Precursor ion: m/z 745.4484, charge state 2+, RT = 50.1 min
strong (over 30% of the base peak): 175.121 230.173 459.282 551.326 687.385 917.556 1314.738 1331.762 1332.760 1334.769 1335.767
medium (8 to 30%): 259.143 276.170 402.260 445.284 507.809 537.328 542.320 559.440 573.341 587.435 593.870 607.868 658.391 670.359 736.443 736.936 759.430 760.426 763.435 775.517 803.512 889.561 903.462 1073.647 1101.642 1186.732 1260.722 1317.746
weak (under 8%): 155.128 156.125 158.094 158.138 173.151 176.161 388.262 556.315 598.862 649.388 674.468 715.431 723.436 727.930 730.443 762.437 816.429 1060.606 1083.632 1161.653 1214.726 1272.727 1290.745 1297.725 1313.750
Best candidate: [+229.1629]-K[+229.1629]SENPSITR
Match confidence: confident
Lower-ranked matches: none close
Precursor error: +10.5 ppm; Matched intensity: 49%; Species: Desulfitobacterium hafniense
Fragment assignments: 175.121 is y1; 276.170 is y2; 573.341 is y5; 687.385 is y6; 816.429 is y7; 903.462 is y8; 587.435 is b1; 674.468 is b2; 803.512 is b3; 917.556 is b4; 459.282 is b4++; 507.809 is b5++; 1101.642 is b6; 551.326 is b6++; 1214.726 is b7; 607.868 is b7++; 658.391 is b8++; 158.094 is y1-NH3; 259.143 is y2-NH3; 556.315 is y5-NH3; 670.359 is y6-NH3; 1083.632 is b6-H2O; 542.320 is b6-H2O++; 598.862 is b7-H2O++; 649.388 is b8-H2O++; 559.440 is a1; 775.517 is a3; 889.561 is a4; 1073.647 is a6; 1186.732 is a7; 736.443 is p-H2O++; 736.936 is p-NH3++; 230.173 is cleaved tag

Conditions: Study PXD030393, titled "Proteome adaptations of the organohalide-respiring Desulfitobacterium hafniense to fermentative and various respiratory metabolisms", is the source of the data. The sample under study is from Desulfitobacterium hafniense DCB-2. Sample conditions: strain: DCB-2; material: cells; extract: OFF-Gel peptide fraction; fraction: 12. Digestion protease: trypsin. Recorded with HCD fragmentation (instrument: Orbitrap Fusion Lumos).